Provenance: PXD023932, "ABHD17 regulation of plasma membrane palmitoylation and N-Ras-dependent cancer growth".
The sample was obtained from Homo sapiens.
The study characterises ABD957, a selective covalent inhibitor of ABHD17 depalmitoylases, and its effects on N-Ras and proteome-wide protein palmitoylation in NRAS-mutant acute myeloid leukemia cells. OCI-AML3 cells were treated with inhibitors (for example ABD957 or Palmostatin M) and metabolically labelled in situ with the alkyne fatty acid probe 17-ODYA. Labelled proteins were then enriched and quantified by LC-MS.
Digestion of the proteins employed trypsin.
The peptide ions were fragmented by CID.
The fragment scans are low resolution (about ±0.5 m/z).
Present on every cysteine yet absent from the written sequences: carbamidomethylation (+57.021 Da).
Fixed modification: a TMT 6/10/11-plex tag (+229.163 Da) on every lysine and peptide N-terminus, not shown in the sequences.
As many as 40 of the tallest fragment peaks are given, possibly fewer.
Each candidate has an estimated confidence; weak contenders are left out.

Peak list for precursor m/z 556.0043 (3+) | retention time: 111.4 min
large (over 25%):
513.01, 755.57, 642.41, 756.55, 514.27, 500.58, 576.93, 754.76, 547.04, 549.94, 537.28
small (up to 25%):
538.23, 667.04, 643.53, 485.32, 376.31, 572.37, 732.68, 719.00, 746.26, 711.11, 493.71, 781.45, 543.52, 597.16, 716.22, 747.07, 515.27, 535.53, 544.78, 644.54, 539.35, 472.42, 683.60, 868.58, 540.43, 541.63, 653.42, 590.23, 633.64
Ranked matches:
1. AVLELLQRPGNAR (confidence 99%)
Mods: only the fixed ones
Calculated mass: 1664.9889 Da
Share of listed intensity explained: 48%
Backbone bonds with an ion: 6 of 12
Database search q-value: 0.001
Peaks accounted for:
514.27 y5
513.01 y9²⁺
683.60 y12²⁺ +VLE
642.41 b4
755.57 b5 +L
868.58 b6 +L
576.93 b8²⁺ +QR
711.11 b11²⁺ +PGN
485.32 a3
515.27 y5+i
643.53 b4+i
756.55 b5+i